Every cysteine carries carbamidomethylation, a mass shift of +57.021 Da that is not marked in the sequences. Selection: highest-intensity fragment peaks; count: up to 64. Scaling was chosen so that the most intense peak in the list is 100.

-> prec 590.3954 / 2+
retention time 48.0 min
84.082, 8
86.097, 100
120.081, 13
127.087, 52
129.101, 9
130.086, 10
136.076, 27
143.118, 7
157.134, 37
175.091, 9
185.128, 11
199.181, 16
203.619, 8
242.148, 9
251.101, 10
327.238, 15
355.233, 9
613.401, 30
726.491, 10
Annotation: y6 613.401, y7 +L 726.491, b2 +AL 185.128, b3 +G 242.148, b4 +L 355.233, y1-H2O 129.101, y1-NH3 130.086, a2 157.134, a4 327.238, imm K-NH3 84.082, imm L/I 86.097
What it could be:
- ALGLVLPALKGK - 0.90
Mods: none | Chemical formula: C56H102N14O13 | Calculated mass: 1178.7751 Da | Mass error: +1.0 ppm | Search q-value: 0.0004 | Protein: Glyceraldehyde 3-phosphate dehydrogenase (CCNA_03358, A0A0H3CEP3) | Residues whose order the peaks leave open: A1-L2, P7-K12

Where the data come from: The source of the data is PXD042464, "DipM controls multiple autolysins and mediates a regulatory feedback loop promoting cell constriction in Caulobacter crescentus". Taxon: Caulobacter vibrioides. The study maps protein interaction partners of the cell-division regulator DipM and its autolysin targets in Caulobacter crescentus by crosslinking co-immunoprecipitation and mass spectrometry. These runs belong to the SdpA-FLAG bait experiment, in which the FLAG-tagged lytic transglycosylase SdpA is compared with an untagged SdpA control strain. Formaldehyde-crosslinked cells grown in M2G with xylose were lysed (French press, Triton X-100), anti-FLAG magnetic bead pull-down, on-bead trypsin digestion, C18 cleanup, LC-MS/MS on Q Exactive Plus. Sample details: strain: NA1000 derivative; material: cells; extract: anti-FLAG co-immunoprecipitation after formaldehyde crosslinking. The protease here was trypsin. Spectra were acquired by HCD fragmentation; the instrument was Q Exactive Plus.